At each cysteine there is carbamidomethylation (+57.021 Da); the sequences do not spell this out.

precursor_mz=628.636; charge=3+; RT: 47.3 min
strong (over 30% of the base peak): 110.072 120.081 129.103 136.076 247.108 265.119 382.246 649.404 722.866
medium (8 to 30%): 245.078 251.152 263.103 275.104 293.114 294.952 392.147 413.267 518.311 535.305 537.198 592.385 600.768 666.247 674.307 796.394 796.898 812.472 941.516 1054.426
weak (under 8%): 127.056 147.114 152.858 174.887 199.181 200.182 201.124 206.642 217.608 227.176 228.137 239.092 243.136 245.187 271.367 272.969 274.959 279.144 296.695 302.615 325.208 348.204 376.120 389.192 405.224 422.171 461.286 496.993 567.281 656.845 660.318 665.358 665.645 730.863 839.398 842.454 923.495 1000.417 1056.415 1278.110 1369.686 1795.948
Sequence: EYFDEMKEYGPIHIL (99%)
Modified residues: none
Chemical formula: C88H126N18O26S
Calculated mass: 1882.8811 Da
Share of listed intensity explained: 68%
Backbone bonds with an ion: 10 of 14
Protein: Sorting nexin-7 (SNX7, Q9UNH6)
Taxon: Homo sapiens
Stretches of unproven order: E1-Y2, E5-M6, P11-I12
Interpreted peaks:
110.07 Imm-H
120.08 Imm-F
136.08 Imm-Y
227.18 y2-H2O
245.08 internal-DE
245.19 y2
251.15 internal-IH
263.10 internal-FD
265.12 a2
275.10 b2-H2O
293.11 b2
296.70 y5²⁺
325.21 y6²⁺
348.20 internal-PIH
376.12 internal-DEM
382.25 y3
392.15 internal-FDE
405.22 internal-GPIH
422.17 b3-H2O
461.29 internal-PIHI
535.31 y9²⁺
537.20 b4-H2O
592.39 y5
649.40 y6
656.85 y11-NH3²⁺
665.36 y11²⁺
666.25 b5-H2O
722.87 y12²⁺
796.39 y13²⁺
796.90 y13²⁺ isotope
812.47 y7
923.50 y8-H2O
941.52 y8
1054.43 b8-H2O

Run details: Source species: Homo sapiens. Fragmentation method: HCD.